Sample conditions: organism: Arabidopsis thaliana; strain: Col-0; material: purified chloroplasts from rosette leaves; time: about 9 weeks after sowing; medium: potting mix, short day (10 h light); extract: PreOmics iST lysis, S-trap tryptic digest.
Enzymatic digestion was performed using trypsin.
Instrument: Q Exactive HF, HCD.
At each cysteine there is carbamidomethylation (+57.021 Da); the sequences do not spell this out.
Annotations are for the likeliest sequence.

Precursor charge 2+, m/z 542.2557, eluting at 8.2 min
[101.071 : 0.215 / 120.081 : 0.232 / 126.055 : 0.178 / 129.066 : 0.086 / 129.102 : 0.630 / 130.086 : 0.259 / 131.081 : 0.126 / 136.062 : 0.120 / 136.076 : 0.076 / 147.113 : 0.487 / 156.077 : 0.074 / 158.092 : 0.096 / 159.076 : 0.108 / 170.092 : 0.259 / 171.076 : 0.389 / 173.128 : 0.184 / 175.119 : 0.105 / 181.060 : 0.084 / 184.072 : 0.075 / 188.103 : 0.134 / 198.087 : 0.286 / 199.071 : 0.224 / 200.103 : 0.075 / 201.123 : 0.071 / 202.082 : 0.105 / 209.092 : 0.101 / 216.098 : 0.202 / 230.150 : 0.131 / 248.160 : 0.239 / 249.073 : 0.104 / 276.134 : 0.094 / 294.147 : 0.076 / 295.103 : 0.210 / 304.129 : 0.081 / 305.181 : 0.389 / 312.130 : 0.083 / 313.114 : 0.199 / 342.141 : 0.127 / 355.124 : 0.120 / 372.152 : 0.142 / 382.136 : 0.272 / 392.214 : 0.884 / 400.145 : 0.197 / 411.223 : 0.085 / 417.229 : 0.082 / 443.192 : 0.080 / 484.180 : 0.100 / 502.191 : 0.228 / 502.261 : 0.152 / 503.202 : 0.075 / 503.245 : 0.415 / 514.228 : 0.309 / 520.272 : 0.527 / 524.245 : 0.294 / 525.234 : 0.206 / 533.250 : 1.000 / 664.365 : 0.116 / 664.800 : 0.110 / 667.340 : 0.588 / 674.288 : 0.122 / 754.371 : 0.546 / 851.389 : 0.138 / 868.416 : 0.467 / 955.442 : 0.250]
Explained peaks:
mz,ion
147.113,y1
248.160,y2
305.181,y3
392.214,y4
520.272,y5
667.340,y6
754.371,y7
868.416,y8
955.442,y9
216.098,b2
129.102,y1-H2O
130.086,y1-NH3
230.150,y2-H2O
502.261,y5-H2O
503.245,y5-NH3
851.389,y8-NH3
198.087,b2-H2O
199.071,b2-NH3
312.130,b3-H2O
313.114,b3-NH3
400.145,b4-NH3
674.288,b6-H2O
101.071,a1
188.103,a2
533.250,precursor-H2O++
131.081,internal-GT-CO
159.076,internal-GT
184.072,internal-SN-H2O
202.082,internal-SN
276.134,internal-FQ
120.081,immonium F
Putative peptide: QSNSFQSGTK (0.99)
Elemental formula: C44H70N14O18; Calculated monoisotopic mass: 1082.4993 Da; Error: -2.2 ppm; Explained intensity: 67%; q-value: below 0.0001; Precursor neutral mass: 1082.497 Da; Order taken from the database: none